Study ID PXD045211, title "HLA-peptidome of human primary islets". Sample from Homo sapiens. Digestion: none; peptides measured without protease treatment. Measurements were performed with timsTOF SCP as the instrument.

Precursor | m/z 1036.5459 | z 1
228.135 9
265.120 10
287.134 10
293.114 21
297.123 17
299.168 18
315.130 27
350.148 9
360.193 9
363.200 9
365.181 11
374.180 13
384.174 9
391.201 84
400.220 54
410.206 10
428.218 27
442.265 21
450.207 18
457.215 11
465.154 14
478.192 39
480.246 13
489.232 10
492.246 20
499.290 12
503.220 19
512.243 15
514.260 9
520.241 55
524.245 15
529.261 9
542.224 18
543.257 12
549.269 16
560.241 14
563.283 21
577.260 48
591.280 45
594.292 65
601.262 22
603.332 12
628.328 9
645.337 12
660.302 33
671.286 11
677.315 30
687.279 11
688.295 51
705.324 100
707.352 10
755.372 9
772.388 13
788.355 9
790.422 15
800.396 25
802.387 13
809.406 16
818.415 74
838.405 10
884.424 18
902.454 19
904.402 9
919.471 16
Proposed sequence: NLYEGQITV (99%)
Mods: none
Formula: C46H73N11O16
Calculated monoisotopic mass: 1035.5237 Da
Error: +14.4 ppm
Share of listed intensity explained: 59%
Bonds covered: 7 of 8
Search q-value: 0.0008
Protein match: Phospholipid-transporting ATPase ABCA3 (ABCA3, Q99758)
Residues: 555-563
Neutral mass: 1035.539 Da
Marked peaks: 228.135 = b2 | 265.120 = int(YE-CO) | 293.114 = int(YE) | 297.123 = int(EGQ-H2O) | 299.168 = int(GQI) | 315.130 = int(EGQ) | 363.200 = a3 | 391.201 = b3 | 400.220 = int(GQIT) | 428.218 = int(EGQI) | 442.265 = y4-H2O | 478.192 = int(YEGQ) | 492.246 = a4 | 499.290 = y5-H2O | 503.220 = b4-NH3 | 520.241 = b4 | 549.269 = a5 | 560.241 = b5-NH3 | 577.260 = b5 | 628.328 = y6-H2O | 688.295 = b6-NH3 | 705.324 = b6 | 790.422 = a7 | 800.396 = b7-H2O | 809.406 = y7 | 818.415 = b7 | 919.471 = b8